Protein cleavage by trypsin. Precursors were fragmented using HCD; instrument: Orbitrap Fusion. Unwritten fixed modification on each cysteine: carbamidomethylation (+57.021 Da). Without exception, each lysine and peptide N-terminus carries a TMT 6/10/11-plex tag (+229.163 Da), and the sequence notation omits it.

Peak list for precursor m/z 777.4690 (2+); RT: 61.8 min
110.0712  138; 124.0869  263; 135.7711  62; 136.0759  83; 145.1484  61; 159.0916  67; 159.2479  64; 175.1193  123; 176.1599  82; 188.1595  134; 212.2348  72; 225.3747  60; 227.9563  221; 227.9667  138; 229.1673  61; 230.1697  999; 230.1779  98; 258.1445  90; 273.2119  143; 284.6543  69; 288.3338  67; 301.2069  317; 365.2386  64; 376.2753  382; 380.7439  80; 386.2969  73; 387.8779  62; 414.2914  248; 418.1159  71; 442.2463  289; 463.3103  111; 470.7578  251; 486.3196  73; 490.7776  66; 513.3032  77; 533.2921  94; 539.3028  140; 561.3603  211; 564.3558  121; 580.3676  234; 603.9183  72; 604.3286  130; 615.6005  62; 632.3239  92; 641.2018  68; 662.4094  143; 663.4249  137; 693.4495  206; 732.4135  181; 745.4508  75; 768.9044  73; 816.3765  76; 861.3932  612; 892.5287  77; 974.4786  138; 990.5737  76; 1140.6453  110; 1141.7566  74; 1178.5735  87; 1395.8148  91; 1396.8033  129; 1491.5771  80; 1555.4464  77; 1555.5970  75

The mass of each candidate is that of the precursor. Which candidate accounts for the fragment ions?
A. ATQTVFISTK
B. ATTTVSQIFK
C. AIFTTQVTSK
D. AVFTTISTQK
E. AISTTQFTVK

Selected: C, AIFTTQVTSK. Totals of matched b and y ions: 4 for A, 2 for B, 11 for C, 2 for D and 4 for E.

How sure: firm
Annotation: 230.1697 (tag ion) | 273.2119 (a(1)) | 301.2069 (b(1)) | 376.2753 (y(1)) | 386.2969 (a(2)) | 414.2914 (b(2)) | 463.3103 (y(2)) | 561.3603 (b(3)) | 564.3558 (y(3)) | 662.4094 (b(4)) | 663.4249 (y(4)) | 745.4508 (b(5)-H2O) | 892.5287 (y(6)) | 990.5737 (b(7)) | 1140.6453 (y(8))